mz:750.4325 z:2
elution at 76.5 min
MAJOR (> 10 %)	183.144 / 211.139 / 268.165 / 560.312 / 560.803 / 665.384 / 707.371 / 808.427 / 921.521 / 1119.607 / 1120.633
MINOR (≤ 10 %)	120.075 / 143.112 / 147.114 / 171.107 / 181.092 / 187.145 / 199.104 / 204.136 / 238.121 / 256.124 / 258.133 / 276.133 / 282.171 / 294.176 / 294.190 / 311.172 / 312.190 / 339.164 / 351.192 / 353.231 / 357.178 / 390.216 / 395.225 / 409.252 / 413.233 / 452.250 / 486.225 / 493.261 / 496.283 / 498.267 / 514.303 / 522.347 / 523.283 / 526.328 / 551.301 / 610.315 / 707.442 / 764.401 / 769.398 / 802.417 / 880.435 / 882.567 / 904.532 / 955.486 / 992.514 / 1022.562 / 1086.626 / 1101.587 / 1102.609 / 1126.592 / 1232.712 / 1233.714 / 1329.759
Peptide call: AVPLPTLTPSATFGK - confident
Modifications: none; Calculated mass: 1498.8395 Da; Precursor mass error: +7.3 ppm; Explained intensity: 63%; Cleavages seen: 12 of 14; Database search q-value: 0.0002; Residues the ladder does not order: A1-V2, T12-F13
Matched peaks: y1 (147.114) | y2 (204.136) | b3 (268.165) | internal-TPSA (357.178) | y4 (452.250) | y5 (523.283) | y11-H2O++ (551.301) | y11++ (560.312) | y6 (610.315) | y13++ (665.384) | y7 (707.371) | y8 (808.427) | y9 (921.521) | y10 (1022.562) | y11-H2O (1101.587) | y11 (1119.607) | y12 (1232.712) | y12 isotope (1233.714) | y13 (1329.759)

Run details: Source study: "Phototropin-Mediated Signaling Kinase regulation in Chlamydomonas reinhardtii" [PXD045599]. Sampled organism(s): Chlamydomonas reinhardtii. Digestion: trypsin. Analysis was carried out on TripleTOF 5600.